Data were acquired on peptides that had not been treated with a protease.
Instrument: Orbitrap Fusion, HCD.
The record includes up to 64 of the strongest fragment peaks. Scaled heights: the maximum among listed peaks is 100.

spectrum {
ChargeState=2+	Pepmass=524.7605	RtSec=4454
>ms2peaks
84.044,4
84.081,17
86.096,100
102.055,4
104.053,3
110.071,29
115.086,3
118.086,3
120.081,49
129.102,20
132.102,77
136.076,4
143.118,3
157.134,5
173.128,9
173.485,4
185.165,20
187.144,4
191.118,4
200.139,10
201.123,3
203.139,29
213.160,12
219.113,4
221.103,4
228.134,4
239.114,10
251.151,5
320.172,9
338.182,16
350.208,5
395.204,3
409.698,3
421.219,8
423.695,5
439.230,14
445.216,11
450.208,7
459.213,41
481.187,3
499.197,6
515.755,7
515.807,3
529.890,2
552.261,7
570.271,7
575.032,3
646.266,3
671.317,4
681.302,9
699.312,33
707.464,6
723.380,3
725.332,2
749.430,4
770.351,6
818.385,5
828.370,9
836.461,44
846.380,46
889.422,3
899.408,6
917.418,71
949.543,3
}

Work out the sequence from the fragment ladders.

The precursor at m/z 524.7605, charge 2+, has a neutral mass of 1047.506 Da.

y ladder (C-terminus first), start = water + proton (19.018):
y1 132.102: +113.084 = L/I
y2 203.139: +71.037 = A
y3 350.208: +147.069 = F
From the last y ion to the whole peptide (MH+): 698.31 = a stretch that the mass alone does not identify

b ladder, read from the N-terminal end, beginning with a proton (1.007):
b2 201.123: +200.116 = a gap consistent with L/I + S, or T + V
b3 338.182: +137.059 = H
b4 439.230: +101.048 = T
b5 570.271: +131.041 = M
b6 699.312: +129.041 = E
b7 846.380: +147.068 = F
b8 917.418: +71.038 = A
MH+ less water exceeds the last b ion by 113.09, corresponding to L/I

Reading, N- to C-terminus: [gap 200.116]HTMEFAL (unresolved stretches are given as masses). Mass does not tell L from I, so L stands for either.

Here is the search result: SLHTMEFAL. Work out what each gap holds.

200.116: SL, 200.116 by calculation
Whole peptide: calculated 1047.506 Da, measured 1047.506.

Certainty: high
Interpreted peaks: [(84.044, "Imm-E-H2O"), (86.096, "Imm-L/I"), (102.055, "Imm-E"), (104.053, "Imm-M"), (110.071, "Imm-H"), (120.081, "Imm-F"), (132.102, "y1"), (173.128, "a2"), (191.118, "int. FA-CO"), (201.123, "b2"), (203.139, "y2"), (219.113, "int. FA"), (221.103, "int. HT-H2O"), (239.114, "int. HT"), (251.151, "int. LH"), (320.172, "b3-H2O"), (338.182, "b3"), (350.208, "y3"), (421.219, "b4-H2O"), (423.695, "b7^2"), (439.230, "b4"), (450.208, "b8-H2O^2"), (459.213, "b8^2"), (499.197, "int. HTME"), (515.755, "prec-H2O^2"), (552.261, "b5-H2O"), (570.271, "b5"), (671.317, "a6"), (681.302, "b6-H2O"), (699.312, "b6"), (818.385, "a7"), (828.370, "b7-H2O"), (846.380, "b7"), (889.422, "a8"), (899.408, "b8-H2O"), (917.418, "b8")]